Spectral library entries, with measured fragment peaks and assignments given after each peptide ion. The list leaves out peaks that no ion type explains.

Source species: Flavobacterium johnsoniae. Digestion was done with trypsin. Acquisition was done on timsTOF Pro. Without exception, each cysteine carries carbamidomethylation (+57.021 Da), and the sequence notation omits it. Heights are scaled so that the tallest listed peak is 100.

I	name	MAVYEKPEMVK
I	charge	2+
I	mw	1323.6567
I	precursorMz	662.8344
# mz | abundance | assignment
302.1498 | 17 | b(3)
377.2222 | 1 | y(3)
421.2057 | 2 | YEK internal
512.2631 | 12 | y(8)++
594.2531 | 1 | b(5)
597.3139 | 7 | y(10)++
597.8144 | 7 | y(10)++ iso1
603.3156 | 19 | y(5)
731.4147 | 3 | y(6)
842.4441 | 1 | y(7)-H2O
843.4371 | 2 | y(7)-NH3
860.4655 | 2 | y(7)
1005.5062 | 2 | y(8)-H2O
1023.5177 | 19 | y(8)
1051.4875 | 1 | a(9)
1079.4866 | 2 | b(9)
1122.5848 | 37 | y(9)
1178.5610 | 2 | b(10)
1324.6631 | 100 | precursor
$$$$
Match confidence: 99%

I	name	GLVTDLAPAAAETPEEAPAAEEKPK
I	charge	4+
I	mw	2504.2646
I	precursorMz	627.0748
# mz | abundance | assignment
242.1519 | 17 | y(4)-H2O++
258.1460 | 22 | y(7)+++
270.1782 | 32 | b(3)
272.1240 | 31 | AAE internal
300.1534 | 13 | DLA internal
311.1724 | 32 | APAA internal
372.2593 | 16 | y(3)
401.2023 | 17 | TDLA internal
435.2439 | 51 | y(8)++
468.2443 | 14 | b(5)-H2O
486.2597 | 15 | b(5)
501.3040 | 24 | y(4)
541.2621 | 18 | PAAAET internal
581.3331 | 22 | b(6)-H2O
595.2764 | 15 | PEEAPA internal
599.3399 | 17 | b(6)
639.3273 | 36 | y(12)-H2O++
642.3802 | 14 | a(7)
652.3668 | 33 | b(7)-H2O
670.3877 | 19 | b(7)
701.3846 | 15 | y(6)
754.3641 | 16 | y(14)-H2O++
763.3842 | 35 | y(14)++
869.4759 | 86 | y(8)
909.9373 | 24 | y(18)-NH3++
940.5093 | 54 | y(9)
980.5417 | 15 | b(11)
1052.5454 | 14 | y(10)-NH3
1069.5514 | 15 | y(10)
1198.6017 | 24 | y(11)
1295.6461 | 100 | y(12)
$$$$
Match confidence: 99%